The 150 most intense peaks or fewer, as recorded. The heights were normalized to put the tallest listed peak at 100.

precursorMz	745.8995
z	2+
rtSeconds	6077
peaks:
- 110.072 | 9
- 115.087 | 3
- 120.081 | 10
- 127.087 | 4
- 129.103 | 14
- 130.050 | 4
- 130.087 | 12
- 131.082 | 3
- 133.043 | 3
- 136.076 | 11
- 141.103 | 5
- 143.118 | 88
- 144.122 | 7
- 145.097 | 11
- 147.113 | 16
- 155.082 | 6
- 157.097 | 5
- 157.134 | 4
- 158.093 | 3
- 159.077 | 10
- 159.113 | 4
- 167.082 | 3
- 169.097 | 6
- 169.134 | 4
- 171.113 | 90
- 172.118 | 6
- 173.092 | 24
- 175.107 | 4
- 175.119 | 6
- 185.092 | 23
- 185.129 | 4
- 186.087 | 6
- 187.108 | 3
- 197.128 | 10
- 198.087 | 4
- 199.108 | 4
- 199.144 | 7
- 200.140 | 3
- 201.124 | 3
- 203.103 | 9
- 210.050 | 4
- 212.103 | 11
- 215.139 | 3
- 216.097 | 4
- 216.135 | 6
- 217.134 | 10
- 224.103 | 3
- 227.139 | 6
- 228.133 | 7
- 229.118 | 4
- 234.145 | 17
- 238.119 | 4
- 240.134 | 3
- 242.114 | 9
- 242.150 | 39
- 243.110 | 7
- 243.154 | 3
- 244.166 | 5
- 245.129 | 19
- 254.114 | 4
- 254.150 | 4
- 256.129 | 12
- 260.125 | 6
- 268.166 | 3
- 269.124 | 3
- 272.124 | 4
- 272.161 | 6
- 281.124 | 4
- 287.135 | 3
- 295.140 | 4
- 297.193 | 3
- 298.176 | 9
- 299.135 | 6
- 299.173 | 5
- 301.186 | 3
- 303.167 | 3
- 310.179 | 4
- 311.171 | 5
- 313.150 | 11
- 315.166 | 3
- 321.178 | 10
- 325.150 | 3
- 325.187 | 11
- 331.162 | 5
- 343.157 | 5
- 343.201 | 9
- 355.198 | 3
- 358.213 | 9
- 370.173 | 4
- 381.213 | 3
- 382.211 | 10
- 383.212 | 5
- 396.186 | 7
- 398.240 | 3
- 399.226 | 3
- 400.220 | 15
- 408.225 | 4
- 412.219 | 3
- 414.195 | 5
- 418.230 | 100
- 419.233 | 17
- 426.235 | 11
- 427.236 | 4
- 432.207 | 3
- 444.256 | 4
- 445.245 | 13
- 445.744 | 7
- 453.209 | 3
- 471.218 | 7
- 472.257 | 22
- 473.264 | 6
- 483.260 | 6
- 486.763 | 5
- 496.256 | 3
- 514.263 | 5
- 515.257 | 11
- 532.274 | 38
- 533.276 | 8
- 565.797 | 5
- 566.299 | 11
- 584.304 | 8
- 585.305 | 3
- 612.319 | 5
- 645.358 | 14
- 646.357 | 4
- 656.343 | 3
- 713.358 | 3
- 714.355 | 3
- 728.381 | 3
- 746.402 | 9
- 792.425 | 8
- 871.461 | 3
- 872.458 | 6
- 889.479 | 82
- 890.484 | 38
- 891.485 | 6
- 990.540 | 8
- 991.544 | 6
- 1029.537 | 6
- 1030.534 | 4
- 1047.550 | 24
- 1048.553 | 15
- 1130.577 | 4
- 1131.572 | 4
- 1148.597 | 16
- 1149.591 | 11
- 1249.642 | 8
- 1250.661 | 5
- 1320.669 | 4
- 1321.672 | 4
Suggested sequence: GIATTGTPFLNPSSK
Estimated probability: 99%
Could also be: none in contention
Modified residues: none; Chemical formula: C66H107N17O22; Theoretical neutral mass: 1489.7777 Da; Mass error: +4.6 ppm; Intensity explained: 76%; Backbone bonds with an ion: 12 of 14; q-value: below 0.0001; Taxon: Caenorhabditis elegans; Neutral mass: 1489.784 Da
Ions assigned:
y1 147.11
y2 234.15
y3 321.18
y4 418.23
y5 532.27
y6 645.36
y7 792.43
y8 889.48
y8++ 445.25
y10 1047.55
y11 1148.60
y12 1249.64
b2 171.11
b3 242.15
b4 343.20
y1-H2O 129.10
y1-NH3 130.09
y2-H2O 216.14
y3-H2O 303.17
y4-H2O 400.22
y5-H2O 514.26
y8-H2O 871.46
y8-NH3 872.46
y9-H2O++ 486.76
y10-H2O 1029.54
y11-H2O 1130.58
y11-H2O++ 565.80
b4-H2O 325.19
b5-H2O 426.24
b6-H2O 483.26
b7-H2O 584.30
a2 143.12
int(TG-CO) 131.08
int(AT-CO) 145.10
int(AT-H2O) 155.08
int(PS-CO) 157.10
int(IA-CO) 157.13
int(TG) 159.08
int(PS-H2O) 167.08
int(AT) 173.09
int(TT-CO) 175.11
int(PS) 185.09
int(IA) 185.13
int(TP) 199.11
int(LN-CO) 200.14
int(TT) 203.10
int(NP) 212.10
int(PF-CO) 217.13
int(LN) 228.13
int(GTP-H2O) 238.12
int(TTG-H2O) 242.11
int(PF) 245.13
int(PSS-H2O) 254.11
int(GTP) 256.13
int(TTG) 260.13
int(PSS) 272.12
int(NPS-H2O) 281.12
int(NPS) 299.14
int(ATTG) 331.16
int(PFL) 358.21
int(LNPS) 412.22
int(PFLN) 472.26
int(PFLNPS) 656.34
F immonium 120.08
a2 isotope 144.12
b2 isotope 172.12
b3 isotope 243.15
y4 isotope 419.23
b5-H2O isotope 427.24
y8++ isotope 445.74
int(PFLN) isotope 473.26
y5 isotope 533.28
b7-H2O isotope 585.31
y6 isotope 646.36
y8 isotope 890.48
y8 2nd isotope 891.49
y10-H2O isotope 1030.53
y10 isotope 1048.55
y11-H2O isotope 1131.57
y11 isotope 1149.59

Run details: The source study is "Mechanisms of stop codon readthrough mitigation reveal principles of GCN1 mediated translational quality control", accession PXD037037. The study covers Caenorhabditis elegans and Homo sapiens. Proteolysis: trypsin. Instrument used: Q Exactive HF. Fragmentation used: HCD.